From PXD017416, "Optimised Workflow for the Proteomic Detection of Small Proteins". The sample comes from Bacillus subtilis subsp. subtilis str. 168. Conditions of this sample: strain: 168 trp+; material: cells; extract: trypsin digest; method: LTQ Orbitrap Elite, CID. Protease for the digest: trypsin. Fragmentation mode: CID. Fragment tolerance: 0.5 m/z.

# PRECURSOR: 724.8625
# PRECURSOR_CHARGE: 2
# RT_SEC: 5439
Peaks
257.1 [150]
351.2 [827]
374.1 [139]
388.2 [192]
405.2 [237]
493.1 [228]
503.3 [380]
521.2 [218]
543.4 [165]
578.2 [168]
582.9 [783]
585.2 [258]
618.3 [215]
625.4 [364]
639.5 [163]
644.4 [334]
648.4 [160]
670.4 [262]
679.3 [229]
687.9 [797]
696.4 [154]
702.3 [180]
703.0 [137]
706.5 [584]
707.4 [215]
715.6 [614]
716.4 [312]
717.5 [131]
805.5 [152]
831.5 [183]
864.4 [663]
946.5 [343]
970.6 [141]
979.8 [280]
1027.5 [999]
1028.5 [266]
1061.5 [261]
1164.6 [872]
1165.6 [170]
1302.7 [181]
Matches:
  (cam)-NLHYFVDDLQK (0.80)
Measured neutral mass: 1447.710 Da
Annotated peaks: 1027.5 (y8) | 1164.6 (y9) | 582.9 (y9 2+) | 864.4 (y7) | 715.6 (precursor-H2O 2+) | 503.3 (y4) | 946.5 (b7) | 1028.5 (y8 isotope) | 1061.5 (b8) | 585.2 (b4) | 405.2 (b3-NH3) | 618.3 (y5) | 388.2 (y3) | 831.5 (b6) | 1302.7 (b10) | 1165.6 (y9 isotope) | 639.5 (y10 2+) | 257.1 (a2 or y2-H2O)